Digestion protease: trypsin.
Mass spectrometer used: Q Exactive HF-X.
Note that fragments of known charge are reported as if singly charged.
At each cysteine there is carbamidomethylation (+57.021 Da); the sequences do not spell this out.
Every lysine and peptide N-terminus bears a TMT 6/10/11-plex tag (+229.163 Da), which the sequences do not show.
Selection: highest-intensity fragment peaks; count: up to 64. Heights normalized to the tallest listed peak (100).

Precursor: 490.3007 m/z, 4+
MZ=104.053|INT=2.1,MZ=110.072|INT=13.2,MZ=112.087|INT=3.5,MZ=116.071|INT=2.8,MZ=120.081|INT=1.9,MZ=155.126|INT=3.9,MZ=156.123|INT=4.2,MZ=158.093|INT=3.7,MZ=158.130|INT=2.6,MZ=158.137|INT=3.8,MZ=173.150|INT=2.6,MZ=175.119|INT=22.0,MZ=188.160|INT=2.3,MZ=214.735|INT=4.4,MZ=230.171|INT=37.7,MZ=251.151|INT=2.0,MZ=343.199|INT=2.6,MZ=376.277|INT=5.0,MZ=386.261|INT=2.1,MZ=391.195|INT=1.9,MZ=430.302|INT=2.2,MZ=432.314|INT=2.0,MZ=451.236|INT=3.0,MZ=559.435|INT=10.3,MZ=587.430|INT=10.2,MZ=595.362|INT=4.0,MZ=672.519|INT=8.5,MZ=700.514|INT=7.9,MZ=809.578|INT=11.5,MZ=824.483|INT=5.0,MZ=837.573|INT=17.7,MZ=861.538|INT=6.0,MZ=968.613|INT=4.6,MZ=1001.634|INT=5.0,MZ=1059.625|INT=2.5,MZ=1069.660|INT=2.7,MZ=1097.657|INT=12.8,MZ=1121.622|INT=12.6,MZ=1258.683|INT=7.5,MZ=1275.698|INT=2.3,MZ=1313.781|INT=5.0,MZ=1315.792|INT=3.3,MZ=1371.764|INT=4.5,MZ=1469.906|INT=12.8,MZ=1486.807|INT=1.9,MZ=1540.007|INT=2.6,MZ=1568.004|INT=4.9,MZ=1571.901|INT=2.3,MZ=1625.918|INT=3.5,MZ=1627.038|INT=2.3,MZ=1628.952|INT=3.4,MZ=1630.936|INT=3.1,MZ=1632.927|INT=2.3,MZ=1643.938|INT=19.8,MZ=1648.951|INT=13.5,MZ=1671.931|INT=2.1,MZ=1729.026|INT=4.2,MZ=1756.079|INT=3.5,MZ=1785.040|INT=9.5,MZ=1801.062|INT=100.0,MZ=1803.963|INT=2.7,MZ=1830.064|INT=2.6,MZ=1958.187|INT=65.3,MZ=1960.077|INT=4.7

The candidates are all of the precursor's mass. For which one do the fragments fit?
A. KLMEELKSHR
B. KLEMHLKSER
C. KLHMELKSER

Choose C, KLHMELKSER. Totals of matched b and y ions: 6 for A, 10 for B and 13 for C.

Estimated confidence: 99%
Annotation: 175.12 y1 +R, 391.20 y3 +SE, 861.54 y5 +LK, 1121.62 y7 +ME, 1258.68 y8 +H, 1371.76 y9 +L, 587.43 b1 +K, 700.51 b2 +L, 837.57 b3 +H, 968.61 b4 +M, 1097.66 b5 +E, 1568.00 b7 +LK, 595.36 b9³⁺ +SE, 158.09 y1-NH3, 559.44 a1, 672.52 a2, 809.58 a3, 1069.66 a5, 1540.01 a7, 1958.19 parent, 104.05 Imm-M, 110.07 Imm-H, 112.09 Imm-R-NH3, 230.17 tag ion